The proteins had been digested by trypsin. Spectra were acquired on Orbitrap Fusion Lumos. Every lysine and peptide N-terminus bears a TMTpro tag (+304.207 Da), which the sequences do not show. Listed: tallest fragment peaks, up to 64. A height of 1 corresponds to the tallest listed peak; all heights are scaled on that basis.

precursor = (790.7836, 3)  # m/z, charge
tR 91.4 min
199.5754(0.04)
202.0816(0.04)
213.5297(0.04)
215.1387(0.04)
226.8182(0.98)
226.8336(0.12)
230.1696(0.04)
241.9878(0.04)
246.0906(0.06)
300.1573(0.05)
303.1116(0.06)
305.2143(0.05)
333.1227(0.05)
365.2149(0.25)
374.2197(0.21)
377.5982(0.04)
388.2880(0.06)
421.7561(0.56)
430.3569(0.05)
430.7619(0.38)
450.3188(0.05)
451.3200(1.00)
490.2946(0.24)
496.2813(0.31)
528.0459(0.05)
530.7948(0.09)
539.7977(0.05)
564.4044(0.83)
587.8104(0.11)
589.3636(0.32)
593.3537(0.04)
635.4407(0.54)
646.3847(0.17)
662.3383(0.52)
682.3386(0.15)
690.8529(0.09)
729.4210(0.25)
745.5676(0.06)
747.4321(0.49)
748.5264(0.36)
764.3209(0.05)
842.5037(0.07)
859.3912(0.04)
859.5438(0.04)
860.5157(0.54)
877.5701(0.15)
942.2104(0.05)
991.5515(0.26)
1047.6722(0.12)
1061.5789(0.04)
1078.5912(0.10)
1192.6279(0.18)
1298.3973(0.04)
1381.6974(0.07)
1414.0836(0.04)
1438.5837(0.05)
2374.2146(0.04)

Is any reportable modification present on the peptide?
No.

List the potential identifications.
GGAVGTLMSNMGLELALK [high, 99%]

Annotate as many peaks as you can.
{"int(SN)": 202.08, "int(TL)": 215.14, "int(NM)": 246.09, "int(GLE)": 300.16, "int(NMG)": 303.11, "tag ion": 305.21, "int(MSN)": 333.12, "y1": 451.32, "b3": 490.29, "y2": 564.40, "b4": 589.36, "y3": 635.44, "b5": 646.38, "b6-H2O": 729.42, "b6": 747.43, "y4": 748.53, "b7-H2O": 842.50, "b7": 860.52, "y5": 877.57, "b8": 991.55, "y7": 1047.67, "b9": 1078.59, "b10": 1192.63}

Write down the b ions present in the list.
b3, b4, b5, b6, b7, b8, b9 and b10.

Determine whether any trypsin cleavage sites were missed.
Missed sites: 0.